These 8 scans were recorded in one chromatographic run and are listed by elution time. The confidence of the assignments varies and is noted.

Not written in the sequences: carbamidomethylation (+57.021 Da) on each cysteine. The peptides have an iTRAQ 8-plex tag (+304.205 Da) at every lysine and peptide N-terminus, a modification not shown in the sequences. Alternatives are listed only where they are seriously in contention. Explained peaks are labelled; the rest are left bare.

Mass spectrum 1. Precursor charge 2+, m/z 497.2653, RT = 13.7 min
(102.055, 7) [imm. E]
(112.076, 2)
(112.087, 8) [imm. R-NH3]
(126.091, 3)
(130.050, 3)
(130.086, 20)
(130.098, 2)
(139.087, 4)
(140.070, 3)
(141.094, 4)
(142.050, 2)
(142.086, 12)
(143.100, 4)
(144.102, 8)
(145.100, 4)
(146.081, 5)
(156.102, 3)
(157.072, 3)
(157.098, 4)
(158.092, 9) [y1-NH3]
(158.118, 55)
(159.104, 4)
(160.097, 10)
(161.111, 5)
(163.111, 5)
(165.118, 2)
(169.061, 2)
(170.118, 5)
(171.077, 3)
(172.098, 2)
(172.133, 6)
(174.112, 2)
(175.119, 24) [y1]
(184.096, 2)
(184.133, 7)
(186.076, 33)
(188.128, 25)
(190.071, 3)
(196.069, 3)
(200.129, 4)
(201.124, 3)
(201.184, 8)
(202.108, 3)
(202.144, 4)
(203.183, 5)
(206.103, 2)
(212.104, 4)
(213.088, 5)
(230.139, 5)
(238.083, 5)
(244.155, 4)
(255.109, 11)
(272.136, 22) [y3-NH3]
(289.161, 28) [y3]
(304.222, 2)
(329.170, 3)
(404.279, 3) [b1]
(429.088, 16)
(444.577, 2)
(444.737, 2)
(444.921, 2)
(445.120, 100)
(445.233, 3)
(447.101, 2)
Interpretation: VGEDGGR
Posterior probability: 55%
Precursor neutral mass: 992.516 Da

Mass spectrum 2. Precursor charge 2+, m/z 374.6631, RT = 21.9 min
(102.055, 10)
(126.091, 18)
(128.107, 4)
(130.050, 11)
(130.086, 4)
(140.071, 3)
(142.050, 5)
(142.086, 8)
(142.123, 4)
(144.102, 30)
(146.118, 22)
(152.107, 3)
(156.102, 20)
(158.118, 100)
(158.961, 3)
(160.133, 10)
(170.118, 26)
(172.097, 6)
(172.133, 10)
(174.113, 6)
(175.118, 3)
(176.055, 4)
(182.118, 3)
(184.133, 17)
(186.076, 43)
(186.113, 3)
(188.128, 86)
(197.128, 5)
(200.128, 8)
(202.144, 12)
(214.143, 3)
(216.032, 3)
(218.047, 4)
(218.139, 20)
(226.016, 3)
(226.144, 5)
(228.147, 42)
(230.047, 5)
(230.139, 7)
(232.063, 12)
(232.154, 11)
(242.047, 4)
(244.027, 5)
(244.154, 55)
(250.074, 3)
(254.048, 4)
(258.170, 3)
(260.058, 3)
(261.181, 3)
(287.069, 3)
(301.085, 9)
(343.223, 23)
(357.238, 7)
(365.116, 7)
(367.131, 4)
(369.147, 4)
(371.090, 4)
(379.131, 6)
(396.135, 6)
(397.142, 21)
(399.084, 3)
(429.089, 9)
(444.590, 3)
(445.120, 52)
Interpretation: no peptide assigned
Precursor neutral mass: 747.312 Da

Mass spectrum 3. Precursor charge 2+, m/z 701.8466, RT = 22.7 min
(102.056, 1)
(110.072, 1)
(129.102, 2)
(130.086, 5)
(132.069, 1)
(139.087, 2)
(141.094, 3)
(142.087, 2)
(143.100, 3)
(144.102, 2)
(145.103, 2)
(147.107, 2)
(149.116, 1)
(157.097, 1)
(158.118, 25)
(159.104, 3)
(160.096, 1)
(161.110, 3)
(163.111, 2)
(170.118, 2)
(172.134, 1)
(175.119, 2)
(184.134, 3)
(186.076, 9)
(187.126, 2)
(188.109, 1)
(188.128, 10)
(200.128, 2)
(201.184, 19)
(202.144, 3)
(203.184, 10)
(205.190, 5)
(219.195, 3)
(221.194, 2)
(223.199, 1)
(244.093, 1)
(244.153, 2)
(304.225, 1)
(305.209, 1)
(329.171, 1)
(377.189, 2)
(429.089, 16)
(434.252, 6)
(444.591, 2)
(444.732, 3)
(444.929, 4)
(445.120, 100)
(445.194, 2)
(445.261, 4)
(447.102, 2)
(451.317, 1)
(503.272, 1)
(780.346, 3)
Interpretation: no confident match
Precursor neutral mass: 1401.679 Da

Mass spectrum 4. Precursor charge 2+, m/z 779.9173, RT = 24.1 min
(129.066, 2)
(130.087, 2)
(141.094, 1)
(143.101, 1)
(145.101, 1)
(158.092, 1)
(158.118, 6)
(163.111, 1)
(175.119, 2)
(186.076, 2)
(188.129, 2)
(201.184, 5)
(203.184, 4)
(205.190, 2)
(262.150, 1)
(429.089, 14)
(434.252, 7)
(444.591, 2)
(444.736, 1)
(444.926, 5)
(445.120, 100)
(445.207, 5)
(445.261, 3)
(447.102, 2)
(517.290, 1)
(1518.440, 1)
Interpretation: not identified
Precursor neutral mass: 1557.820 Da

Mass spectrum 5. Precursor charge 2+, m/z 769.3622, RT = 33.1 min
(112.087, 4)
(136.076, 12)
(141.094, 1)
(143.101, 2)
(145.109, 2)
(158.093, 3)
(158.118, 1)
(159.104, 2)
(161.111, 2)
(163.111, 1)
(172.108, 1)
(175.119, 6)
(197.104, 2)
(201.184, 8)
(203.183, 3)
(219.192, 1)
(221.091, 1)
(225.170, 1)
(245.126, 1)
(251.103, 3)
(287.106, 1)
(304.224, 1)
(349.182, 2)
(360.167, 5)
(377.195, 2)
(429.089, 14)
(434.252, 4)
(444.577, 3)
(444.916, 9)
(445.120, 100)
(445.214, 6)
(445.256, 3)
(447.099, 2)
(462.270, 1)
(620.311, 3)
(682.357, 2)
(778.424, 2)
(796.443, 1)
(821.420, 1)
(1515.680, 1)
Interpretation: unassigned
Precursor neutral mass: 1536.710 Da

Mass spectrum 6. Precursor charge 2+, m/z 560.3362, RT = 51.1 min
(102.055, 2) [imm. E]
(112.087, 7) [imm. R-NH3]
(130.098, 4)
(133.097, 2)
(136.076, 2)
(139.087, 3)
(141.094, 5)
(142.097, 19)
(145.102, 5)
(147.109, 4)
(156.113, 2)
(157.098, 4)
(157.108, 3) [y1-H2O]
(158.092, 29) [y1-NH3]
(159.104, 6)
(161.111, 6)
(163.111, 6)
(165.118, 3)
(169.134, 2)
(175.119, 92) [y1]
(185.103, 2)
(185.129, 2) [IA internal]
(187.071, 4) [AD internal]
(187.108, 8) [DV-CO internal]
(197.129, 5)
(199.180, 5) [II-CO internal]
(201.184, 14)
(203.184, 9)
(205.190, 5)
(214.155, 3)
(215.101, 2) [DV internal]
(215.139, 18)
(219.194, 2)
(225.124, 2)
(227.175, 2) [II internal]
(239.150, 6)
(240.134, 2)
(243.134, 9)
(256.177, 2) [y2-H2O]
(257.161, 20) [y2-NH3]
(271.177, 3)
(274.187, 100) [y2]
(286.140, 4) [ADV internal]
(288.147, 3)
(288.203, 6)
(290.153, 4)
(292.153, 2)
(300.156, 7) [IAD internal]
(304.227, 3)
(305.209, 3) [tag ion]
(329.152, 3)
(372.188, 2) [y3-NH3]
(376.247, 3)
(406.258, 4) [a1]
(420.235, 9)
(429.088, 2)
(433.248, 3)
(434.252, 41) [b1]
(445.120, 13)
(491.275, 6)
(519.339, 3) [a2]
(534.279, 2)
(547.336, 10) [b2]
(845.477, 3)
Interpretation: EIIADVR
Posterior probability: 65%
Precursor neutral mass: 1118.658 Da

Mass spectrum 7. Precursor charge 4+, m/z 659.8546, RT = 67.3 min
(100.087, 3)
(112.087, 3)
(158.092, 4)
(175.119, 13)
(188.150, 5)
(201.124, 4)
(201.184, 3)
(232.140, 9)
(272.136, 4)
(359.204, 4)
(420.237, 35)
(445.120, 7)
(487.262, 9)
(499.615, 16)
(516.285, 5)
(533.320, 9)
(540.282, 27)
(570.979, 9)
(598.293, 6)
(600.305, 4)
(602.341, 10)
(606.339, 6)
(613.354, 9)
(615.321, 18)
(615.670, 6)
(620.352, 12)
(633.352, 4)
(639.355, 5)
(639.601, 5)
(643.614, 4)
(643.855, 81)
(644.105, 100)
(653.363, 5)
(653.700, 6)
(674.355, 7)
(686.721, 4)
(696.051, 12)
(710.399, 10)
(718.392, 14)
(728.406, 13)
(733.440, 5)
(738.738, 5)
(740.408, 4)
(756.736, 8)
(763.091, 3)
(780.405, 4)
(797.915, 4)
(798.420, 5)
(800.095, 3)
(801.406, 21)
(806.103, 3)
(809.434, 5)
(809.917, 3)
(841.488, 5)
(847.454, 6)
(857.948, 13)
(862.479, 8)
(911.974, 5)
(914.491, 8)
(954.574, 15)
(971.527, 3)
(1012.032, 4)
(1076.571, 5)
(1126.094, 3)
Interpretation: unassigned
Precursor neutral mass: 2635.389 Da

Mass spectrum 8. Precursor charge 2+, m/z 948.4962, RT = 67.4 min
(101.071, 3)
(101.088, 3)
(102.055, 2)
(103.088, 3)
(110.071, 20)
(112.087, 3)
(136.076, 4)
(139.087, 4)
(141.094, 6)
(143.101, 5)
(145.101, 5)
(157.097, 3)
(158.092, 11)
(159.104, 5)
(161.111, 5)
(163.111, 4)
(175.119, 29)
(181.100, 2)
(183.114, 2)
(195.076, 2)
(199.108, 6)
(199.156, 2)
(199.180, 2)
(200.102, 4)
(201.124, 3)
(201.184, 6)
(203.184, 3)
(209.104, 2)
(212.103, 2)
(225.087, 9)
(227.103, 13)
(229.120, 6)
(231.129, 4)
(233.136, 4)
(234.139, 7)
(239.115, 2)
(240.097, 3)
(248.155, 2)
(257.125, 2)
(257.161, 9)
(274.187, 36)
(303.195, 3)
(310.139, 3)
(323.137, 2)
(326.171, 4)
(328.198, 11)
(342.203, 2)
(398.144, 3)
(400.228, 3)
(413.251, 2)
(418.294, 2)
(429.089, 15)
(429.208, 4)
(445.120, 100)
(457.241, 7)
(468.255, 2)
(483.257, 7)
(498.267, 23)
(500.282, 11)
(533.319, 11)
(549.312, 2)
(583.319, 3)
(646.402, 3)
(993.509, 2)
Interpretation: none found
Precursor neutral mass: 1894.978 Da

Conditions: This one is from Rattus rattus. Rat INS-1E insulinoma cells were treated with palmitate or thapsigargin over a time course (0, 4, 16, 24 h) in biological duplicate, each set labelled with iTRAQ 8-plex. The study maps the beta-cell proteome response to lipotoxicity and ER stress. Sample details: material: INS-1E insulinoma cells; strain: INS-1E. The sample was digested using trypsin. Instrument: LTQ Orbitrap Velos, HCD.